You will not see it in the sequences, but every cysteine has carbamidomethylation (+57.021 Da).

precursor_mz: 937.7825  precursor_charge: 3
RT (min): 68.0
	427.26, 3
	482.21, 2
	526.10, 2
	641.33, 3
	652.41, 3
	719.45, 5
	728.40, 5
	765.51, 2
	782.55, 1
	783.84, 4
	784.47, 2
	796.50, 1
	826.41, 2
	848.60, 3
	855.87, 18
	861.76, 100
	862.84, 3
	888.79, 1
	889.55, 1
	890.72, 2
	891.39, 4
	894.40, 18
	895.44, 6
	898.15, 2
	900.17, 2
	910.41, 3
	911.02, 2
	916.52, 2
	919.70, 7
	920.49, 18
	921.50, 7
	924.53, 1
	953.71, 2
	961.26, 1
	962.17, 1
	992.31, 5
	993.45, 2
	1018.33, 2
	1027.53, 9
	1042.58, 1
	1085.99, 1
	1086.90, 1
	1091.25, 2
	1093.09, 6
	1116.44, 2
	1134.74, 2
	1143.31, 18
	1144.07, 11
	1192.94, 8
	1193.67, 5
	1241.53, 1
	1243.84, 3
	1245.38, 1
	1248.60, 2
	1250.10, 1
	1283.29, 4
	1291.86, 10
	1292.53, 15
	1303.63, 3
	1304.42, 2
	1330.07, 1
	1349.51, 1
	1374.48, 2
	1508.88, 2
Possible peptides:
1. IDPTVTMMQVEEK[+6.0201]PDVTYSDVGGCK[+6.0201]	confident
Theoretical neutral mass: 2810.3215 Da; Protein match: 26S proteasome regulatory subunit 7 (Psmc2, P46471); Protein positions: 157-181; Species: Mus musculus; Observed mass: 2810.326 Da; Residues whose order the peaks leave open: I1-D2, T4-T6, M8-Q9, P14-V16, D20-K25
Fragment ions:
641.33	y6
728.40	y7
891.39	y8
1303.63	y12
652.41	y12²⁺
719.45	y13²⁺
783.84	y14²⁺
848.60	y15²⁺
898.15	y16²⁺
1027.53	y18²⁺
1093.09	y19²⁺
1243.84	y22²⁺
1292.53	y23²⁺
861.76	y23³⁺
1116.44	b10
1508.88	b13
910.41	b16²⁺
1283.29	y23-H2O²⁺
855.87	y23-H2O³⁺
894.40	y24-H2O³⁺ or y24-NH3³⁺
1143.31	y20²⁺ or b20²⁺

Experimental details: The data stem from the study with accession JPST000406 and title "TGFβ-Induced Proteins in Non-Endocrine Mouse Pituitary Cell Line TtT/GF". The sample analysed here came from Mus musculus. Conditions of this sample: strain: TtT/GF; material: cultured cells; silac mix: vehicle (light) and SB431542 TGFβ receptor I inhibitor (heavy); fraction: fraction 2. Peptides were produced with trypsin as the protease. Analysis was carried out on LTQ Orbitrap. The fragment scans are low resolution (about ±0.5 m/z).